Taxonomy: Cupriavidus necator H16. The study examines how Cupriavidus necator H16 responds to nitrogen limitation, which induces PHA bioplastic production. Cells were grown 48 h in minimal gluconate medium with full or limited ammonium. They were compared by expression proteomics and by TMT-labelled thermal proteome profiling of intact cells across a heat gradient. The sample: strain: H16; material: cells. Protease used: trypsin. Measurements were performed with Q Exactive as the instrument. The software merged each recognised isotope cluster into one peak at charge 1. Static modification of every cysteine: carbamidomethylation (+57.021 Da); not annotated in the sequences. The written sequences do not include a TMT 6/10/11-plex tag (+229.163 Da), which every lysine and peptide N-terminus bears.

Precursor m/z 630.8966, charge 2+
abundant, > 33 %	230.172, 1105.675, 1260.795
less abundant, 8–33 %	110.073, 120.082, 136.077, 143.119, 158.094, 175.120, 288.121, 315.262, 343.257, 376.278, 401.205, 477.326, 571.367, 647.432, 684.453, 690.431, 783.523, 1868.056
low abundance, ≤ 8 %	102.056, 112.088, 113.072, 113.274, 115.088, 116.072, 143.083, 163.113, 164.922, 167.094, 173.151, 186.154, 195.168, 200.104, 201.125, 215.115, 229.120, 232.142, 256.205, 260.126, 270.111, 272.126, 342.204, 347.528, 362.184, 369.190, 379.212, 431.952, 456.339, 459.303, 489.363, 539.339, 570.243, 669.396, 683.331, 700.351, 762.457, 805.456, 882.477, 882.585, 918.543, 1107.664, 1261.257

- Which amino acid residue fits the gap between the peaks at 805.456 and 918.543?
  Gap of 113.087 observed, consistent with residue mass 113.084 for leucine or isoleucine (L/I).

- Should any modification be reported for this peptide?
  The answer is no.

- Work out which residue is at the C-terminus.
  R, that is, arginine.

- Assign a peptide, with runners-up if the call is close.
  LLDLVVFGR
Estimated confidence: almost certain, 99%

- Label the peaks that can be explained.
  1260.795  precursor
230.172  whole tag
175.120  y1
571.367  b3
690.431  y6
120.082  imm. F
783.523  b5
684.453  b4
343.257  b1
315.262  a1
158.094  y1-NH3
362.184  y3-NH3
918.543  y8
112.088  imm. R-NH3
379.212  y3
882.585  b6
456.339  b2
215.115  y2-NH3
342.204  int LDL
805.456  y7
232.142  y2

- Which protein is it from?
  Succinate dehydrogenase flavoprotein subunit (sdhA, Q0K8F9), residues 409 to 417.

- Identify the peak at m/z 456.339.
  m/z: 456.339 | Ion: b2 | Description: the first 2 residues (LL), charge 1+

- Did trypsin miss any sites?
  No.

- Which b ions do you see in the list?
  b1, b2, b3, b4, b5 and b6.